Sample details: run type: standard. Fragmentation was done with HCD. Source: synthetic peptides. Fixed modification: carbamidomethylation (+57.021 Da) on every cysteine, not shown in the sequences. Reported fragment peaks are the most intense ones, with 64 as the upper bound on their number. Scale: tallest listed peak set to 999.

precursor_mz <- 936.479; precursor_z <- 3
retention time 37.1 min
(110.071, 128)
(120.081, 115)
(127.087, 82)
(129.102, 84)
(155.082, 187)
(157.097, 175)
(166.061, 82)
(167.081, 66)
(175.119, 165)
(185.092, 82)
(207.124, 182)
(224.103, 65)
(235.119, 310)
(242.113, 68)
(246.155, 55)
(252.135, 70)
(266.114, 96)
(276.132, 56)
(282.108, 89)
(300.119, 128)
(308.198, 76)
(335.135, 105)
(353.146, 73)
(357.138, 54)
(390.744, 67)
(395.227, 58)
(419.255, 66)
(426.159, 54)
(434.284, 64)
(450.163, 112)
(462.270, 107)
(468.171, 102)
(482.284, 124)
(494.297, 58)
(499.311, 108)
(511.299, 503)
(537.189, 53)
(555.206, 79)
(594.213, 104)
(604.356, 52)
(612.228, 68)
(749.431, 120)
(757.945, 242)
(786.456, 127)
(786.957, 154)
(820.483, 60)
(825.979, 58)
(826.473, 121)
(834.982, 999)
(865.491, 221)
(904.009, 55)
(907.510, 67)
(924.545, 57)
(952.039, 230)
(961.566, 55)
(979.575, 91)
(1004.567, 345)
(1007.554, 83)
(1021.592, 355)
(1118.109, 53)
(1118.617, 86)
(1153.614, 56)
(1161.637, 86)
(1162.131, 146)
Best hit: EGPSDSGFQPHPGPPLSVPSGPLAPRAR
Probability: 99%
Elemental formula: C124H191N37O38
Theoretical neutral mass: 2806.4151 Da
Backbone bonds with an ion: 14 of 27
Measured neutral mass: 2806.415 Da
Peak assignments:
(110.071, 128) [imm H]
(120.081, 115) [imm F]
(127.087, 82) [int GP-CO]
(129.102, 84) [none]
(155.082, 187) [int GP]
(157.097, 175) [int PS-CO]
(166.061, 82) [none]
(167.081, 66) [int PS-H2O]
(175.119, 165) [y1]
(185.092, 82) [int PS]
(207.124, 182) [int PH-CO]
(224.103, 65) [int GPS-H2O]
(235.119, 310) [int PH]
(242.113, 68) [int GPS]
(246.155, 55) [y2]
(252.135, 70) [int PGP]
(266.114, 96) [b3-H2O]
(276.132, 56) [none]
(282.108, 89) [int PSD-H2O]
(300.119, 128) [int PSD]
(308.198, 76) [int PPL]
(335.135, 105) [none]
(353.146, 73) [b4-H2O]
(357.138, 54) [int GPSD]
(390.744, 67) [y7^2+]
(395.227, 58) [int PPLS]
(419.255, 66) [y8^2+]
(426.159, 54) [none]
(434.284, 64) [none]
(450.163, 112) [none]
(462.270, 107) [int PGPPL]
(468.171, 102) [b5-H2O]
(482.284, 124) [y4-NH3]
(494.297, 58) [int PPLSV]
(499.311, 108) [y4]
(511.299, 503) [y10^2+]
(537.189, 53) [none]
(555.206, 79) [b6-H2O]
(594.213, 104) [none]
(604.356, 52) [y12^2+]
(612.228, 68) [b7-H2O]
(749.431, 120) [y15-NH3^2+]
(757.945, 242) [y15^2+]
(786.456, 127) [y16^2+]
(786.957, 154) [y16^2+ M+1]
(820.483, 60) [y8-NH3]
(825.979, 58) [y17-H2O^2+]
(826.473, 121) [y17-NH3^2+]
(834.982, 999) [y17^2+]
(865.491, 221) [none]
(904.009, 55) [none]
(907.510, 67) [y9-NH3]
(924.545, 57) [y9]
(952.039, 230) [y19^2+]
(961.566, 55) [none]
(979.575, 91) [none]
(1004.567, 345) [y10-NH3]
(1007.554, 83) [y20-NH3^2+]
(1021.592, 355) [y10]
(1118.109, 53) [y22^2+]
(1118.617, 86) [y22^2+ M+1]
(1153.614, 56) [none]
(1161.637, 86) [y23^2+]
(1162.131, 146) [y23^2+ M+1]